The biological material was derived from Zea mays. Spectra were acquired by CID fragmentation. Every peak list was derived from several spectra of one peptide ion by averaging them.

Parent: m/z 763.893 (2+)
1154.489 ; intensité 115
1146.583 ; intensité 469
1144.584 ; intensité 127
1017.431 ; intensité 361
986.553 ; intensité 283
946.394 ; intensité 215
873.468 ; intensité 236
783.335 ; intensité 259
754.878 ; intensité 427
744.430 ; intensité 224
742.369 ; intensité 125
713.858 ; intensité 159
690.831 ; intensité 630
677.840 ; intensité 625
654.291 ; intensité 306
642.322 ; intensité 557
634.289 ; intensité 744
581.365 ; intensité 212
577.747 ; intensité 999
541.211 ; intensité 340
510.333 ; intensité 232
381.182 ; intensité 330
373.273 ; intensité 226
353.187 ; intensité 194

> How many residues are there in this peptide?
The peptide is 13 residues long.

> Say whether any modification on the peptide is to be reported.
Yes. Mods: carbamidomethylation on C5.

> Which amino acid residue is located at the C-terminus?
K, lysine.

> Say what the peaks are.
y3 at 373.273; y4 at 510.333; y5 at 581.365; y6 at 744.430; y7 at 873.468; y8 at 986.553; y9 at 1146.583; y10²⁺ at 642.322; y11²⁺ at 677.840; b4 at 381.182; b5 at 541.211; b6 at 654.291; b7 at 783.335; b8 at 946.394; b9 at 1017.431; b10 at 1154.489; b10²⁺ at 577.747; b11²⁺ at 634.289; b12²⁺ at 690.831; a4 at 353.187; parent-H2O²⁺ at 754.878

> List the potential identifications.
TAAHC(+57.02)IEYAHLIK, 0.99

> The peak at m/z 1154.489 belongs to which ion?
The annotation at m/z 1154.489 is b10, which stands for the first 10 residues (TAAHCIEYAH), charge 1+.

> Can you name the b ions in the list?
b4, b5, b6, b7, b8, b9, b10, b11 and b12.